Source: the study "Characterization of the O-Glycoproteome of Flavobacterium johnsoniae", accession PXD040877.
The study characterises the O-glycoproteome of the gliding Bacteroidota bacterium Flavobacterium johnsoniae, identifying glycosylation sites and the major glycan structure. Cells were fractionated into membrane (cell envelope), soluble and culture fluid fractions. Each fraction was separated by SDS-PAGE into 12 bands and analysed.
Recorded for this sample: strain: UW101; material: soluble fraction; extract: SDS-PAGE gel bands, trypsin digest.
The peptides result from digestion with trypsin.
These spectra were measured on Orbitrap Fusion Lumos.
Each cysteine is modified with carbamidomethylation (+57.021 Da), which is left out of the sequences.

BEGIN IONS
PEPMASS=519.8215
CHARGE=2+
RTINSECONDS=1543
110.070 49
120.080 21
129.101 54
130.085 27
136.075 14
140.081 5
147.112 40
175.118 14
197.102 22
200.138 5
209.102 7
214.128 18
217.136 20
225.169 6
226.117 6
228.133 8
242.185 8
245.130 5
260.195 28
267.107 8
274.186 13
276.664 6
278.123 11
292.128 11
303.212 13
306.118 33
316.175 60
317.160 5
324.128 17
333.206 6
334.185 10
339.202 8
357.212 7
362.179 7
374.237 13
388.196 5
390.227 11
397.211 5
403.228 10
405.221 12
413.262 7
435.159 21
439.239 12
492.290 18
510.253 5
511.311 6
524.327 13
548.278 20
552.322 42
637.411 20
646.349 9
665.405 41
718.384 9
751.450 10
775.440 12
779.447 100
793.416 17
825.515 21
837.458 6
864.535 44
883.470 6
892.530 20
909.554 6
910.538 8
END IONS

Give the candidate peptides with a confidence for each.
GRPQLLNLK (99%)

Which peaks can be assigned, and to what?
y1-H2O	129.10
y1-NH3	130.09
y1	147.11
b2-NH3	197.10
b2	214.13
y2-H2O	242.19
y2	260.20
b5++	276.66
b6++	333.21
int(PQL)	339.20
y3-NH3	357.21
y3	374.24
b7++	390.23
y7++	413.26
b4	439.24
precursor-NH3++	511.31
a5	524.33
b5	552.32
a6	637.41
b6	665.41
a7	751.45
b7	779.45
y7	825.52
a8	864.54
b8	892.53